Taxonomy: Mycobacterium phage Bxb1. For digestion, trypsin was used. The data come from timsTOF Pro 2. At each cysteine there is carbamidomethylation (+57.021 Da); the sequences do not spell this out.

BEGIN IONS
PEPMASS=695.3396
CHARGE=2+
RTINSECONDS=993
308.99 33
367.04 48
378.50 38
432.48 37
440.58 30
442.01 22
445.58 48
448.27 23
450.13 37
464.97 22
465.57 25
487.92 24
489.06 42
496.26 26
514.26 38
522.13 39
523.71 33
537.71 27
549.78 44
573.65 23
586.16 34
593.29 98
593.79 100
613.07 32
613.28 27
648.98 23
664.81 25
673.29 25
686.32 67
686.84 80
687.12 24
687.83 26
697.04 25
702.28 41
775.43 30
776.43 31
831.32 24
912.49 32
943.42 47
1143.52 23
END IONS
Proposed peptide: GFSADHSQIAQTK (confident, 99%)
Molecular formula: C59H92N18O21
Calculated monoisotopic mass: 1388.6684 Da
Cleavages seen: 7 of 12
From protein: Major capsid protein (14, Q9B0A7)
Location: 2-14
Measured neutral mass: 1388.665 Da
Order not fixed by the main ion series: G1-F2, Q8-I9, A10-K13
Interpreted peaks: y7 (775.43) | y8 +H (912.49) | y9++ +D (514.26) | y10++ +A (549.78) | y11++ +S (593.29) | b7 (702.28) | b9 +QI (943.42) | b12-H2O++ (613.28) | y11++ isotope (593.79)